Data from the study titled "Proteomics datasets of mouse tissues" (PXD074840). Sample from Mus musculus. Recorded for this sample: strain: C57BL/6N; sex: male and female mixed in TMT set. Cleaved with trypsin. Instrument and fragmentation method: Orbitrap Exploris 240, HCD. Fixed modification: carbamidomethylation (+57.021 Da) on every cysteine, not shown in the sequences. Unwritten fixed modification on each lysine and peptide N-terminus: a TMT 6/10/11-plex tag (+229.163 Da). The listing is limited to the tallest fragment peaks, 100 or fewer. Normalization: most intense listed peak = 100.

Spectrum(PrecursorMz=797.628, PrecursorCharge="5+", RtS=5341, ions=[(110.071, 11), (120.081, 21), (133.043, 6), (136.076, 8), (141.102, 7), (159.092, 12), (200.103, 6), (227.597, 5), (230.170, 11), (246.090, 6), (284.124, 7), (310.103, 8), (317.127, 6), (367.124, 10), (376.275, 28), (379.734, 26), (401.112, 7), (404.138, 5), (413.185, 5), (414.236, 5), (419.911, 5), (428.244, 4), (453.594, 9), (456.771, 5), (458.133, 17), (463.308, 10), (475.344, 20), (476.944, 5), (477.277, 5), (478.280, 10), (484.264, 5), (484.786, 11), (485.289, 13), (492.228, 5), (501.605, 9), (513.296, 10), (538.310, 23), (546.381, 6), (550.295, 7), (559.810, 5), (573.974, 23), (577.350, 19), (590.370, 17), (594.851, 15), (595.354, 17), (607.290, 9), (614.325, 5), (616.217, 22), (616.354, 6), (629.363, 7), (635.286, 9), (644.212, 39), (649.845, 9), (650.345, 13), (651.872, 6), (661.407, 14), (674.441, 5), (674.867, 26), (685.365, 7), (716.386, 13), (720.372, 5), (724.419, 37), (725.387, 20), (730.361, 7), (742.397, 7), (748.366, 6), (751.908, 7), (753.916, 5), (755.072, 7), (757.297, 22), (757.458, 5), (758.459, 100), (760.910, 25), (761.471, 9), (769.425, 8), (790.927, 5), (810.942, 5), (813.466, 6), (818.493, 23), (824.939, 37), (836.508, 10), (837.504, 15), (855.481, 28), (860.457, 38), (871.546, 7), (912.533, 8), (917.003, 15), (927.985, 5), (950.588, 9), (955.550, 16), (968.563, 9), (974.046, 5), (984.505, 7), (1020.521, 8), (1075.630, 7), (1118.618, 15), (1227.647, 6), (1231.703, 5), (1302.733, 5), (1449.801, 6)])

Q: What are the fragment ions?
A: 110.07 imm(H); 120.08 imm(F); 133.04 imm(C(cam)); 136.08 imm(Y); 230.17 tag ion; 317.13 int ANM; 376.28 y_1; 478.28 y_7++; 538.31 b_6++; 546.38 y_3; 559.81 y_8++; 594.85 b_7++; 595.35 b_7++ isotope; 616.35 y_9++; 651.87 y_10++; 674.44 y_4; 674.87 b_8++; 716.39 b_9-H2O++; 725.39 b_9++; 751.91 b_10-H2O++; 760.91 b_10++; 761.47 y_5; 790.93 y_12++; 818.49 y_6; 824.94 b_11++; 860.46 b_12++; 917.00 b_13++; 955.55 y_7; 984.51 y_16++; 1118.62 y_8; 1231.70 y_9; 1302.73 y_10

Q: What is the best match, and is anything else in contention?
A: DKATSNICTAQALLANMAAMFAIYHGSQGLK - 99%

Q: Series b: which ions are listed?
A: b6, b7, b8, b9, b10, b11, b12 and b13.

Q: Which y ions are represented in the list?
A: y1, y3, y4, y5, y6, y7, y8, y9, y10, y12 and y16.

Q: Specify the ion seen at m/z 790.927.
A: What appears at m/z 790.927 is y_12++, namely the last 12 residues (MFAIYHGSQGLK), charge 2+.